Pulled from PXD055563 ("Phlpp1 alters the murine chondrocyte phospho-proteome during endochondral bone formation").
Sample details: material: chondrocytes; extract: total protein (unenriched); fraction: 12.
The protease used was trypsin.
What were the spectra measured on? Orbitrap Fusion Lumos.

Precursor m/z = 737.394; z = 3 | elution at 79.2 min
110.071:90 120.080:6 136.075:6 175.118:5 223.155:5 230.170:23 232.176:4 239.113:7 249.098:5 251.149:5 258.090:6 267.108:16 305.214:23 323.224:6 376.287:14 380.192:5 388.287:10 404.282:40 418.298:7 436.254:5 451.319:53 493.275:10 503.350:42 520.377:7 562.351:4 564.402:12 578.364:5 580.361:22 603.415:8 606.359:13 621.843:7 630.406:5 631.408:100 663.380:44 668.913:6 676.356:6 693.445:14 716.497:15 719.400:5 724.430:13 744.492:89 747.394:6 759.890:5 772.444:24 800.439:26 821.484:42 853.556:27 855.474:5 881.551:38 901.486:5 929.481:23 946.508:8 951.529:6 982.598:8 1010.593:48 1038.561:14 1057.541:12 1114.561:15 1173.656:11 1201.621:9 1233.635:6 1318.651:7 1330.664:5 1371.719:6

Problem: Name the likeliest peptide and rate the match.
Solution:
1. [+304.2071]-MGLGHEQGFGAPC[+57.0215]LK[+304.2071], probability 0.99

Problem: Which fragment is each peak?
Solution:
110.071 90 imm. H
120.080 6 imm. F
136.075 6 unassigned
175.118 5 unassigned
223.155 5 unassigned
230.170 23 unassigned
232.176 4 unassigned
239.113 7 unassigned
249.098 5 unassigned
251.149 5 unassigned
258.090 6 unassigned
267.108 16 unassigned
305.214 23 intact tag
323.224 6 unassigned
376.287 14 unassigned
380.192 5 unassigned
388.287 10 unassigned
404.282 40 unassigned
418.298 7 unassigned
436.254 5 b1
451.319 53 y1
493.275 10 b2
503.350 42 unassigned
520.377 7 unassigned
562.351 4 unassigned
564.402 12 y2
578.364 5 a3
580.361 22 unassigned
603.415 8 unassigned
606.359 13 b3
621.843 7 unassigned
630.406 5 unassigned
631.408 100 unassigned
663.380 44 b4
668.913 6 unassigned
676.356 6 unassigned
693.445 14 unassigned
716.497 15 unassigned
719.400 5 unassigned
724.430 13 y3
744.492 89 unassigned
747.394 6 unassigned
759.890 5 unassigned
772.444 24 a5
800.439 26 b5
821.484 42 y4
853.556 27 unassigned
855.474 5 unassigned
881.551 38 unassigned
901.486 5 a6
929.481 23 b6
946.508 8 unassigned
951.529 6 unassigned
982.598 8 unassigned
1010.593 48 unassigned
1038.561 14 unassigned
1057.541 12 b7
1114.561 15 b8
1173.656 11 unassigned
1201.621 9 unassigned
1233.635 6 unassigned
1318.651 7 b10
1330.664 5 unassigned
1371.719 6 unassigned
Further peaks fit a co-eluting peptide: [+304.2071]-VVQLHEYSEELEK[+304.2071]/3 at m/z 737.74, with b2 503.35, y2 580.36, b3 631.41, y3 693.45, b4 744.49, b5 881.55, y5 951.53, b6 1010.59, y6 1038.56, b7 1173.66, y7 1201.62, y8 1330.66